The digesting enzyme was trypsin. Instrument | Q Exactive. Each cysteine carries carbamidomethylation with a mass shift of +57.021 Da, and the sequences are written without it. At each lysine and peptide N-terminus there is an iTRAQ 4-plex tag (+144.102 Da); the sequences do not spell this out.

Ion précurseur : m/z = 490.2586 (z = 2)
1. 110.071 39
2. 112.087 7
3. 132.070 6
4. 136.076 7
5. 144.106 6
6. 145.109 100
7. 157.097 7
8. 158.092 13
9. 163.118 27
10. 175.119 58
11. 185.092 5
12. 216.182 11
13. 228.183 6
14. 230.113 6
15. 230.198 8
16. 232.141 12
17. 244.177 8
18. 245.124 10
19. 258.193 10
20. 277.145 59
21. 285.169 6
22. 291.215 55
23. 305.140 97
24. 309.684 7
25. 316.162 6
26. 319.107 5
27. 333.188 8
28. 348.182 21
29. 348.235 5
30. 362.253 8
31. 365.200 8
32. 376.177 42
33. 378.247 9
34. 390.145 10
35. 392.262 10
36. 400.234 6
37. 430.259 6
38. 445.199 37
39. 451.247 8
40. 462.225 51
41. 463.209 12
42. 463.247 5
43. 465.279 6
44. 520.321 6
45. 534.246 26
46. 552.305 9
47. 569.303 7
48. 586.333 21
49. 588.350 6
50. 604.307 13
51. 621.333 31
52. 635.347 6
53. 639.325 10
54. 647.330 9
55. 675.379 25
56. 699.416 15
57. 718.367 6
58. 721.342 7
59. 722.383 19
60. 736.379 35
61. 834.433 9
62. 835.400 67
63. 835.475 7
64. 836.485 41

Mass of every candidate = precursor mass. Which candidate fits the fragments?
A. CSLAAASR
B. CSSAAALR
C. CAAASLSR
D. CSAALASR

D: CSAALASR. A count of matched b and y ions gives 7 for A, 4 for B, 5 for C and 9 for D.

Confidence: confident, 99%
Peak annotations: 175.119 y1 | 333.188 y3 | 588.350 y6 | 675.379 y7 | 305.140 b1 | 463.209 b3 | 534.246 b4 | 647.330 b5 | 718.367 b6 | 158.092 y1-NH3 | 245.124 y2-NH3 | 316.162 y3-NH3 | 445.199 b3-H2O | 277.145 a1 | 230.113 int SAA | 112.087 imm. R-NH3 | 145.109 whole tag